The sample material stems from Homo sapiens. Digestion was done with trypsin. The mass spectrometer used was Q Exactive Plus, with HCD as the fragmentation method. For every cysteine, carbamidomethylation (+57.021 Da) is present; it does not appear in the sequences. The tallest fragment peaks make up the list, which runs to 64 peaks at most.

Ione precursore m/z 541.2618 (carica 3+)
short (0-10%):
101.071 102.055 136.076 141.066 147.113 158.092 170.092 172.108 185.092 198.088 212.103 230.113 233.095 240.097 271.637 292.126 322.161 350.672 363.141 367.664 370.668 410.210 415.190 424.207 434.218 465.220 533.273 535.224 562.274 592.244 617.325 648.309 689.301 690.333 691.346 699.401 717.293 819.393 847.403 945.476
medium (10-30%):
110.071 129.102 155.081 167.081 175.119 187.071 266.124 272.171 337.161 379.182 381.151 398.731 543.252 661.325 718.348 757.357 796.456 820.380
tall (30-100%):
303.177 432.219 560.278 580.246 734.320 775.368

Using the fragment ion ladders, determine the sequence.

The neutral mass calculated from the precursor m/z 541.2618 and charge 3+ is 1620.764 Da.

Here is the y series, read from the C-terminus and starting from water plus a proton (19.018):
y1 175.119: +156.101 = R
y? 303.177: +128.058 = perhaps Q, or A + G (order unknown)
y? 432.219: +129.042 = E
y? 560.278: +128.059 = Q
y? 661.325: +101.047 = T
y? 718.348: +57.023 = G
y? 775.368: +57.020 = G
y? 945.476: +170.108 = perhaps A + V, or G + L/I (order unknown)
Gap from the last y ion to MH+: 676.29 = a stretch that the mass alone does not identify

b series, read from the N-terminus, starting from a proton (1.007):
b? 337.161: +336.154 = a stretch that the mass alone does not identify
b? 465.220: +128.059 = Q
b? 580.246: +115.026 = D
b? 734.320: +154.074 = perhaps G + P (order unknown)
b? 847.403: +113.083 = L/I

b 580.246 plus y 945.476 differs from the neutral mass plus two protons by 97.06 = P
b 734.320 plus y 945.476 differs from the neutral mass plus two protons by 57.02 = G

Together the steps give [gap 336.154]QDPGLGGTQE[gap 128.058]R, with each open stretch written as its mass. L stands for leucine or isoleucine, which have the same mass.

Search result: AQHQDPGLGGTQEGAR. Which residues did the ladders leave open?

AQH weighs 336.155, for the gap of 336.154.
GA weighs 128.059, for the gap of 128.058.
Whole peptide: calculated 1620.760 Da, measured 1620.764.

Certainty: 99%
Interpreted peaks: y1 at 175.119 | y3 at 303.177 | y4 at 432.219 | y5 at 560.278 | y6 at 661.325 | y7 at 718.348 | y8 at 775.368 | y10 at 945.476 | b3 at 337.161 | b4 at 465.220 | b5 at 580.246 | b7 at 734.320 | b7^2 at 367.664 | b8 at 847.403 | b8^2 at 424.207 | y1-NH3 at 158.092 | y4-NH3 at 415.190 | y5-NH3 at 543.252 | y5-H2O^2 at 271.637 | y6-H2O^2 at 322.161 | y7-H2O^2 at 350.672 | y8-H2O at 757.357 | y8-H2O^2 at 379.182 | b7-NH3 at 717.293 | a2 at 172.108 | internal PG at 155.081 | internal EG at 187.071 | internal TQ-H2O at 212.103 | internal TQ at 230.113 | internal QH at 266.124 | internal HQD at 381.151 | immonium Q at 101.071 | immonium E at 102.055 | immonium H at 110.071